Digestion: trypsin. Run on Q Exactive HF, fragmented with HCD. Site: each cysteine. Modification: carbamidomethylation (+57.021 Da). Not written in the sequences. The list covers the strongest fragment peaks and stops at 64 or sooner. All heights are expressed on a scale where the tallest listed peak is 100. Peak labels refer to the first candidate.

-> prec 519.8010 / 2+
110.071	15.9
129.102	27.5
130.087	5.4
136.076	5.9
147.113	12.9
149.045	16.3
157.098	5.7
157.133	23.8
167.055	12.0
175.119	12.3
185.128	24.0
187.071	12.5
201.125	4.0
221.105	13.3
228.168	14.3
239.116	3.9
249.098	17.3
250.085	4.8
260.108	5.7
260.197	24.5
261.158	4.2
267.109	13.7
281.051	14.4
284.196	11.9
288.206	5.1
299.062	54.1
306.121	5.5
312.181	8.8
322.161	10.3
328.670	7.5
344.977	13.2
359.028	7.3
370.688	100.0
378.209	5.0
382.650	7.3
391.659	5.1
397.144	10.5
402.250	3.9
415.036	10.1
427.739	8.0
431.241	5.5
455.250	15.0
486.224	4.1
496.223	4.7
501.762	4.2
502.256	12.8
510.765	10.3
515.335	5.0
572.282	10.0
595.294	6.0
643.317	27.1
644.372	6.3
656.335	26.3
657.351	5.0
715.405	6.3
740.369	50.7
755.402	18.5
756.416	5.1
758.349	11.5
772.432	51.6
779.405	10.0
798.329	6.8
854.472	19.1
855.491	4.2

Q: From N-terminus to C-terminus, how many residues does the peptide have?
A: Length: 10 residues.

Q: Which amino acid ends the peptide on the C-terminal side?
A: That is lysine (K).

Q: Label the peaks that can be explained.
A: y(1) +K at 147.113, y(2) +L at 260.197, y(6) at 656.335, y(6)++ at 328.670, y(7) +V at 755.402, y(7)++ at 378.209, y(8) +V at 854.472, y(8)++ at 427.739, b(2) +AI at 185.128, b(3) +V at 284.196, b(8) at 779.405, y(1)-H2O at 129.102, y(1)-NH3 at 130.087, a(2) at 157.133, int(HGSD) at 397.144, immonium H at 110.071

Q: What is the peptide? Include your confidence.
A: {"AIVVHGSDLK": 0.99}